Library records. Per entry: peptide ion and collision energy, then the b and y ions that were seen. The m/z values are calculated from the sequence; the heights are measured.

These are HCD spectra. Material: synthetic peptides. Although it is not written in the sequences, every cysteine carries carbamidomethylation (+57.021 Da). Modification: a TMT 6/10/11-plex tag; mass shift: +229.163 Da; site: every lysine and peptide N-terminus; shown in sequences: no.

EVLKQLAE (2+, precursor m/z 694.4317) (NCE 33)
(219.0975 : 20) [y2]
(359.2128 : 290) [b1]
(458.2812 : 220) [b2]
(460.2402 : 10) [y4]
(464.8152 : 250) [b4(2+)]
(528.8445 : 660) [b5(2+)]
(585.3865 : 1000) [b6(2+)]
(620.9051 : 950) [b7(2+)]
(817.4981 : 120) [y5]
(928.6232 : 30) [b4]
(930.5822 : 130) [y6]
(1029.6505 : 140) [y7]
(1056.6818 : 20) [b5]

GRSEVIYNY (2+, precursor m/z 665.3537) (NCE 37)
(182.0812 : 160) [y1]
(287.1917 : 20) [b1]
(296.1241 : 230) [y2]
(330.1873 : 1000) [b4(2+)]
(379.7216 : 520) [b5(2+)]
(436.2636 : 690) [b6(2+)]
(443.2928 : 60) [b2]
(459.1874 : 30) [y3]
(517.7952 : 500) [b7(2+)]
(530.3248 : 40) [b3]
(574.8167 : 440) [b8(2+)]
(659.3674 : 460) [b4]
(758.4358 : 550) [b5]
(871.5199 : 460) [b6]
(1034.5833 : 140) [b7]
(1148.6261 : 70) [b8]

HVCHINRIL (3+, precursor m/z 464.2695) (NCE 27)
(132.1019 : 30) [y1]
(245.1860 : 90) [y2]
(313.6677 : 90) [b3(2+)]
(367.2291 : 150) [b1]
(382.1972 : 310) [b4(2+)]
(401.2871 : 10) [y3]
(438.7392 : 100) [b5(2+)]
(463.2555 : 100) [y7(2+)]
(466.2975 : 180) [b2]
(495.7607 : 30) [b6(2+)]
(512.7897 : 50) [y8(2+)]
(515.3300 : 370) [y4]
(573.8112 : 1000) [b7(2+)]
(626.3282 : 210) [b3]
(628.4141 : 340) [y5]
(630.3533 : 50) [b8(2+)]
(763.3871 : 50) [b4]
(765.4730 : 140) [y6]
(925.5037 : 20) [y7]